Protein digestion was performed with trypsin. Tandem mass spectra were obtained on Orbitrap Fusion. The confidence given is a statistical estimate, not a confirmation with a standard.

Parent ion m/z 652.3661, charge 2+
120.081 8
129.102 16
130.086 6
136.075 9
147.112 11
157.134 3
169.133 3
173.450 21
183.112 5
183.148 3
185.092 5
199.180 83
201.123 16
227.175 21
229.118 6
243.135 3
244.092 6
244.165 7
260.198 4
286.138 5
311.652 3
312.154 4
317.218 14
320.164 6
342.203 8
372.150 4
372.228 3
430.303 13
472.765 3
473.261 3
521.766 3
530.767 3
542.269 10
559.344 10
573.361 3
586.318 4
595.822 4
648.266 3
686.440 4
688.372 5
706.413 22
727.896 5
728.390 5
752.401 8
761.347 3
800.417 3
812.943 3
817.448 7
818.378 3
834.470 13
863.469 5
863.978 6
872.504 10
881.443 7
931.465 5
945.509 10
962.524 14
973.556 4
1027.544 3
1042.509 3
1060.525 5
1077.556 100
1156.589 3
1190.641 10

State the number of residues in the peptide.
11 amino acid residues.

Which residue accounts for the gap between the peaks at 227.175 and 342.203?
gap=115.028; residue=aspartate (D); residue mass=115.027

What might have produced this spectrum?
* IIDQQFEIGLK | high

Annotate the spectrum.
120.081,Imm-F
129.102,y1-H2O+
130.086,y1-NH3+
147.112,y1+
199.180,a2+
201.123,int ID-CO
227.175,b2+
229.118,int ID
243.135,int EI
244.092,int DQ
260.198,y2+
317.218,y3+
342.203,b3+
372.150,int DQQ
430.303,y4+
472.765,y8-H2O++
530.767,y9-NH3++
559.344,y5+
595.822,y10++
706.413,y6+
817.448,y7-NH3+
834.470,y7+
945.509,y8-NH3+
962.524,y8+
1060.525,y9-NH3+
1077.556,y9+
1190.641,y10+

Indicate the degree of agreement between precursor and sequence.
That is an error of -0.5 ppm, since the calculated m/z is 652.3665.

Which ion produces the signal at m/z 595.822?
The annotation at m/z 595.822 is y10++, which stands for the last 10 residues (IDQQFEIGLK), charge 2+.

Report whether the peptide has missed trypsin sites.
No, none.